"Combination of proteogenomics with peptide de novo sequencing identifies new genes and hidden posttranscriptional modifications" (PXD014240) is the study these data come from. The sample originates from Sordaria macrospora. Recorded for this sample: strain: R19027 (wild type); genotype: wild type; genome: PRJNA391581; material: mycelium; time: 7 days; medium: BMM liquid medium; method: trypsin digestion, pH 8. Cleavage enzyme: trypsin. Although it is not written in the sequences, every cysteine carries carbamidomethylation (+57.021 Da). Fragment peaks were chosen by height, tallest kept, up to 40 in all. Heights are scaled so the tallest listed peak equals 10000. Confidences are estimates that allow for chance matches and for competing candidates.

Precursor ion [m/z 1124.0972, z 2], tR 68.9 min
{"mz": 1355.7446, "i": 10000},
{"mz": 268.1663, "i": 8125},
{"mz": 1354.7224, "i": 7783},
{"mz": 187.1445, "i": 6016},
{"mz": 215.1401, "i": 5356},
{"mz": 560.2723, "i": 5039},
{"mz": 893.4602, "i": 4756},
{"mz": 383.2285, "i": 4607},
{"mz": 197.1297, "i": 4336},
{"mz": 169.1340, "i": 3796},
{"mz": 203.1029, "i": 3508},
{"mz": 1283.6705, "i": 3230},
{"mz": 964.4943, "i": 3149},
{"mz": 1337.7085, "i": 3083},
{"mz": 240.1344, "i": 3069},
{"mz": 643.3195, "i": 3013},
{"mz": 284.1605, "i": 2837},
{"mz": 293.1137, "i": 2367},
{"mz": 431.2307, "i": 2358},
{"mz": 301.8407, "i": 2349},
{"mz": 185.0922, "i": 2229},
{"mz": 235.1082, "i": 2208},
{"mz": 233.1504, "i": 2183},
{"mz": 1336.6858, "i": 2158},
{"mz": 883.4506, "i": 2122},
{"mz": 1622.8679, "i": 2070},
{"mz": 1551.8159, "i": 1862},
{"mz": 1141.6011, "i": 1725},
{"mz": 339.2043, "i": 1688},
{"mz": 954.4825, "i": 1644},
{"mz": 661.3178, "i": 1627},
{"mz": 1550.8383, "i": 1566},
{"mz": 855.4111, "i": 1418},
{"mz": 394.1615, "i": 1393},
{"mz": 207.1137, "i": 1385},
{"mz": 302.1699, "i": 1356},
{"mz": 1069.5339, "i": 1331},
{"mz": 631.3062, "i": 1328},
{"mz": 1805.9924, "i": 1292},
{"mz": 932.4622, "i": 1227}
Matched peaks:
| m/z | ion |
|---|---|
| 233.1504 | y2 |
| 893.4602 | y8 |
| 964.4943 | y9 |
| 215.1401 | b2 |
| 302.1699 | b3 |
| 1283.6705 | b12 |
| 1354.7224 | b13 |
| 1550.8383 | b15 |
| 197.1297 | b2-H2O |
| 284.1605 | b3-H2O |
| 383.2285 | b4-H2O |
| 1336.6858 | b13-H2O |
| 1337.7085 | b13-NH3 |
| 187.1445 | a2 |
| 185.0922 | TT-H2O internal |
| 203.1029 | TT internal |
| 207.1137 | AY-CO internal |
| 235.1082 | AY internal |
| 268.1663 | VAP internal |
| 293.1137 | YE internal |
| 339.2043 | APVA internal |
| 394.1615 | YET internal |
| 431.2307 | PVAY internal |
| 560.2723 | PVAYE internal |
| 661.3178 | PVAYET internal |
Peptide matches:
1) TISVVDNKPETVAPVAYETTI	very likely
Monoisotopic mass: 2246.1682 Da | Intensity explained: 69% | Bonds covered: 6 of 20 | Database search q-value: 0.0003 | Protein: Uncharacterized protein (SMACR_05393, A0A8S8ZQY0) | Residues: 140-160 | Observed mass: 2246.180 Da | Residues the ladder does not order: T1-I2, V4-V12, P14-V15, A16-T19, T20-I21